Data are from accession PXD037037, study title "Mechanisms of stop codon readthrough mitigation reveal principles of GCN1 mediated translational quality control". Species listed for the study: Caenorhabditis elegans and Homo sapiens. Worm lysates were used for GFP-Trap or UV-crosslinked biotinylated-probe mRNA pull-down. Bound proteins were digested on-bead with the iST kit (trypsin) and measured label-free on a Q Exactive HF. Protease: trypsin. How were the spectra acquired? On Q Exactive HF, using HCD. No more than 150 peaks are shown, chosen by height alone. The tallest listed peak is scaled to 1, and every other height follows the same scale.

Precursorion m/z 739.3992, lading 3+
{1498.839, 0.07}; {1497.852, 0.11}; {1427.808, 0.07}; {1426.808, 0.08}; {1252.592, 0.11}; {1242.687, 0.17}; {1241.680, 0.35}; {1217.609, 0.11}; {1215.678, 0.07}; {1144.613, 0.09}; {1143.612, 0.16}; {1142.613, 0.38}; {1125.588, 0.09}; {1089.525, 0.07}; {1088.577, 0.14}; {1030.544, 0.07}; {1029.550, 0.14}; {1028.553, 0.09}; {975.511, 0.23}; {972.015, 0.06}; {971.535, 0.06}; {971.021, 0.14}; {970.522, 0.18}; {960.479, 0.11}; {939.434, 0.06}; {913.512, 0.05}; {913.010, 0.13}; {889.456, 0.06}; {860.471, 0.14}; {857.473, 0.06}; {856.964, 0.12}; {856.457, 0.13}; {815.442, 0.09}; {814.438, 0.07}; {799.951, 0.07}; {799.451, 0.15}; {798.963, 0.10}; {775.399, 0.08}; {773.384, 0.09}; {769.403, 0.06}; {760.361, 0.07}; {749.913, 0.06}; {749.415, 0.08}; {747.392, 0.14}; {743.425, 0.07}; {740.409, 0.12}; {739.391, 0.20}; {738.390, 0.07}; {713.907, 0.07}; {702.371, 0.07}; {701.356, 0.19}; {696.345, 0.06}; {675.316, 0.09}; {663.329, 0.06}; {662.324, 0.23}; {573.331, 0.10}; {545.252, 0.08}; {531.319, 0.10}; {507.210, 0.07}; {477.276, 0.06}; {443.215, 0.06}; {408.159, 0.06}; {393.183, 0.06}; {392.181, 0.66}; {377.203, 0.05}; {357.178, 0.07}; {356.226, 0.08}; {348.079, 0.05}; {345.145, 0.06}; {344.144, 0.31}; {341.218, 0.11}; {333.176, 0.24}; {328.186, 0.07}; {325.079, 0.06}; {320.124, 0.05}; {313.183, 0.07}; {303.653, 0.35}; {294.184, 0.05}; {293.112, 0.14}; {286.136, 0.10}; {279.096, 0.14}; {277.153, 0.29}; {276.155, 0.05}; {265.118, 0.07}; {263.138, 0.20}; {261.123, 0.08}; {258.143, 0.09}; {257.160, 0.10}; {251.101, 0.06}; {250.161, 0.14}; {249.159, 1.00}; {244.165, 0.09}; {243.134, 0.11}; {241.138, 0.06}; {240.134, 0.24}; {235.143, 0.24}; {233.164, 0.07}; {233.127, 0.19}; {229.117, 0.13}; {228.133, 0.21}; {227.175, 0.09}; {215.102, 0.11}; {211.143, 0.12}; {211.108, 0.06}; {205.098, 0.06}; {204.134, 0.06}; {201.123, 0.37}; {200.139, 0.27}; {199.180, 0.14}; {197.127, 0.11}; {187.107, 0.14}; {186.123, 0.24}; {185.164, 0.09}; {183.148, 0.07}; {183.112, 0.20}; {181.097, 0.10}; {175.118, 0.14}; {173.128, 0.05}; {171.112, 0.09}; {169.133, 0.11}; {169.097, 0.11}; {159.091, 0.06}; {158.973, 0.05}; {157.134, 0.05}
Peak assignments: 249.159 = a2+ | 392.181 = b3+ | 1142.613 = y10+ | 1241.680 = y11+ | 344.144 = internal DID | 277.153 = b2+ | 333.176 = y3+ | 975.511 = b8+ | 701.356 = y6+ | 970.522 = y17++ | 1242.687 = y11+ isotope | 1143.612 = y10+ isotope | 971.021 = y17++ isotope | 250.161 = a2+ isotope | 856.457 = y15++ | 913.010 = y16++ | 856.964 = y15++ isotope | 1497.852 = y13+ | 286.136 = internal DVA | 798.963 = y14++ | 258.143 = y2-H2O+ | 1028.553 = y9+ | 1125.588 = y10-NH3+ | 1144.613 = y10+ 2nd isotope | 545.252 = y5+ | 749.415 = y13++ | 356.226 = internal VAK[+57.0215] | 1426.808 = y12+ | 328.186 = internal IDV | 507.210 = internal YDID | 713.907 = y12++ | 814.438 = y7+ | 1427.808 = y12+ isotope | 393.183 = b3+ isotope | 749.913 = y13++ isotope | 857.473 = y15++ 2nd isotope | 345.145 = internal DID isotope | 443.215 = internal DIDV | 913.512 = y16++ isotope | 276.155 = y2+
Peptide matches: {"LYDIDVAK[+57.0215]VNTLIRPDGEK": 0.90}
Mods: carbamidomethylation on K8
Molecular formula: C98H162N26O32
Precursor mass error: -4.1 ppm
Bonds covered: 14 of 18
Source protein: Large ribosomal subunit protein uL23 (RPL23A, P62750)
Residues: 116-134
Stretches of unproven order: L1-Y2, T11-L12, P15-D16, E18-K19